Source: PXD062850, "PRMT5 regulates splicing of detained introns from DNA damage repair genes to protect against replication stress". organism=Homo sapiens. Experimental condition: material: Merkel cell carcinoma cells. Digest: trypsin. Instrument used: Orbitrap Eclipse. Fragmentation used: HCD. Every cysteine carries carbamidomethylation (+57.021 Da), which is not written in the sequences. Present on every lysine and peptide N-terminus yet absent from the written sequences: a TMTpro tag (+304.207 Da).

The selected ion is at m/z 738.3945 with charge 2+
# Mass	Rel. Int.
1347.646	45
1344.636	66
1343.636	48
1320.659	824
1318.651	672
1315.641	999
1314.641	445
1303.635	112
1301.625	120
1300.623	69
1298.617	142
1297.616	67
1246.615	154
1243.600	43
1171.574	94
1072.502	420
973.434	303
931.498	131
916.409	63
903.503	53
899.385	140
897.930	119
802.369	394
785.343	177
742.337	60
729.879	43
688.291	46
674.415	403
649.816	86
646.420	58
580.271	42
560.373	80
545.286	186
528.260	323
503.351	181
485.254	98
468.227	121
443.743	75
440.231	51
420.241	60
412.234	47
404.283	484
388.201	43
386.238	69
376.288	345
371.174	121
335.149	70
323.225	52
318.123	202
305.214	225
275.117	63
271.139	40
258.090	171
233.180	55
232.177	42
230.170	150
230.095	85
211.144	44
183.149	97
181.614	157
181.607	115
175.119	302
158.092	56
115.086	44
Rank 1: VVGNPCPICR
Chance of being right: 0.99
Modified residues: only the fixed ones
Mass error: +2.4 ppm
Share of listed intensity explained: 50%
Protein: Small ribosomal subunit protein mS40 (MRPS18B, Q9Y676)
Measured neutral mass: 1474.774 Da
Assigned peaks:
- 158.092: y1-NH3
- 175.119: y1
- 183.149: internal PI-CO
- 211.144: internal PI
- 230.095: internal PC-CO
- 258.090: internal PC
- 271.139: internal VGN
- 305.214: whole tag
- 318.123: y2-NH3
- 335.149: y2
- 371.174: internal CPI
- 376.288: a1
- 404.283: b1
- 468.227: internal PCPI
- 503.351: b2
- 528.260: y4-NH3
- 545.286: y4
- 560.373: b3
- 646.420: a4
- 674.415: b4
- 688.291: y5-NH3
- 729.879: precursor-NH3++
- 785.343: y6-NH3
- 802.369: y6
- 899.385: y7-NH3
- 903.503: a6
- 916.409: y7
- 931.498: b6
- 973.434: y8
- 1072.502: y9